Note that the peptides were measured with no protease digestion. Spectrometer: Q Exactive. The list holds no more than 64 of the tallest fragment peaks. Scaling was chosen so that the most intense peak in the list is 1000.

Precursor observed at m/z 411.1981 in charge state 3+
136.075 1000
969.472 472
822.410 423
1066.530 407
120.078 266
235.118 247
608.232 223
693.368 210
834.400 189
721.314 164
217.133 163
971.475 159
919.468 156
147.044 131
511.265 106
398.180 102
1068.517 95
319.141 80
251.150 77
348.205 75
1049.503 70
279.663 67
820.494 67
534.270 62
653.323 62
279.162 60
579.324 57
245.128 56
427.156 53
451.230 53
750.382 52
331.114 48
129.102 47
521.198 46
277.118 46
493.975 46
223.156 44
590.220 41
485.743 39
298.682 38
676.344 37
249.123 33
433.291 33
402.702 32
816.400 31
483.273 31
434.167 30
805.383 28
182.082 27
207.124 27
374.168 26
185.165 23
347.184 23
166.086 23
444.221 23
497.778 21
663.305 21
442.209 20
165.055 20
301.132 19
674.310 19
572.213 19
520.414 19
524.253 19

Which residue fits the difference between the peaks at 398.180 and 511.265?
The separation is 113.085, consistent with leucine or isoleucine (L/I) at residue mass 113.084.

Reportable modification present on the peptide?
Negative.

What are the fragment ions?
Y immonium 136.075, y1 182.082, y2-H2O 301.132, y2 319.141, b6-H2O++ 347.184, int PHL 348.205, b3 398.180, int SSDH 427.156, y3 434.167, a4 483.273, b4 511.265, y4 521.198, y5-H2O 590.220, y5 608.232, b6-H2O 693.368, y6 721.314, y7-H2O 816.400, y7 834.400, y8 971.475, y9 1068.517

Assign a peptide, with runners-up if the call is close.
YPHLISSDHY
ID confidence: 0.99
Other candidates: none

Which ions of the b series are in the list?
b3 and b4.

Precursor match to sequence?
theoretical_mz=411.1963; error=+4.5 ppm.